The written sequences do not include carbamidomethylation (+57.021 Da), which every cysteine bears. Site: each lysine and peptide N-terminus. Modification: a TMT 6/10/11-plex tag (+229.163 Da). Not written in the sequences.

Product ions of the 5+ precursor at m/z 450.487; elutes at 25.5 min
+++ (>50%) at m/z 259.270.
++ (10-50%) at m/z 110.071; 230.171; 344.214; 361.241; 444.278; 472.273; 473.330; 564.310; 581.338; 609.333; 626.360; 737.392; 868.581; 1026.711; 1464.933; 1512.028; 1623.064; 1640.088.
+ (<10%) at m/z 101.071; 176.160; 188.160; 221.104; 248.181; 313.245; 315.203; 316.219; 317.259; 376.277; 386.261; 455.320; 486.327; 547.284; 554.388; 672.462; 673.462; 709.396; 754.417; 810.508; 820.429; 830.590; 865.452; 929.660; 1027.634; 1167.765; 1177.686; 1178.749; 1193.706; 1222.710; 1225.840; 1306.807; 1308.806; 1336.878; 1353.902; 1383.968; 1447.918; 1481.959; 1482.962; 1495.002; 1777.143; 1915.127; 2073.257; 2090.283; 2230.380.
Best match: NQHQQKPVKPK
Chance of being right: 99%
Not ruled out: none found
Calculated monoisotopic mass: 2247.3987 Da; Bonds covered: 10 of 10; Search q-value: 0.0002; Measured neutral mass: 2247.399 Da; Stretches of unproven order: none
Fragment matches: [(101.071, "imm Q"), (110.071, "imm H"), (230.171, "intact tag"), (316.219, "a1"), (344.214, "b1"), (376.277, "y1"), (444.278, "a2"), (455.320, "y2-H2O"), (472.273, "b2"), (473.330, "y2"), (486.327, "int. QK"), (554.388, "int. KPV"), (581.338, "a3"), (609.333, "b3"), (709.396, "a4"), (737.392, "b4"), (830.590, "y3"), (865.452, "b5"), (929.660, "y4"), (1026.711, "y5"), (1222.710, "b6"), (1383.968, "y6"), (1495.002, "y7-NH3"), (1512.028, "y7"), (1623.064, "y8-NH3"), (1640.088, "y8"), (1777.143, "y9")]

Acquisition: Sample origin: Bacillus subtilis PY79. Protein digestion was performed with trypsin. Tandem mass spectra were obtained on Orbitrap Fusion.